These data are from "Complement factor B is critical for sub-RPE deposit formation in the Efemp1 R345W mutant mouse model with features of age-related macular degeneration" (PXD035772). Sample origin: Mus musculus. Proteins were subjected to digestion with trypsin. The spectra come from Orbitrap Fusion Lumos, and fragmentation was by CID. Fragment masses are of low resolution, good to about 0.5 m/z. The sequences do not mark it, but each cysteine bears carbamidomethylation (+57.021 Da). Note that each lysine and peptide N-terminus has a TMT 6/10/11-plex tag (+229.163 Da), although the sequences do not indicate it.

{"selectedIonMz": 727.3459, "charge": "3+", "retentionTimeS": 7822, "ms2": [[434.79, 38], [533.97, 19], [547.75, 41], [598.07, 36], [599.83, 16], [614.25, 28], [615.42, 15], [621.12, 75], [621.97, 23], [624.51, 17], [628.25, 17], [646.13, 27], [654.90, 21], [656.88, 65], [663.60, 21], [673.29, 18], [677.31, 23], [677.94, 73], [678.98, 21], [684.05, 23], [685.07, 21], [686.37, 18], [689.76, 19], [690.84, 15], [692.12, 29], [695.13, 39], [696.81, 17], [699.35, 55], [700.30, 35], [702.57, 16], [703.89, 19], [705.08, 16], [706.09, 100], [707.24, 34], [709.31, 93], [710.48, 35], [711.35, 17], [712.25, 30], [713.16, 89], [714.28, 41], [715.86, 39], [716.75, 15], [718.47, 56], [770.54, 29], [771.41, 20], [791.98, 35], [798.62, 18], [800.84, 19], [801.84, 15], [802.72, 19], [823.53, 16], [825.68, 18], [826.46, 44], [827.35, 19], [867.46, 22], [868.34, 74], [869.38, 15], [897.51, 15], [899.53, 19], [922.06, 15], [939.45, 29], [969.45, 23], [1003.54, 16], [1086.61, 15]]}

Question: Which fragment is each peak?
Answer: y4 598.07; y5 713.16; y6 826.46; y7 939.45; y8 1086.61; y10^2 656.88; b5 868.34; b5^2 434.79; b7^2 547.75; b8^2 621.12; b9^2 677.94; b11^2 791.98; b13^2 922.06; b14^2 1003.54; y6 13C 827.35; b5 13C 869.38

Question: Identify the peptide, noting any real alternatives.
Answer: EHQEDPEM(ox)LIDLM(ox)YR (very high)

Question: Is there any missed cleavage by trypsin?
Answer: No site was missed.

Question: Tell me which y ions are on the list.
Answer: y4, y5, y6, y7, y8 and y10.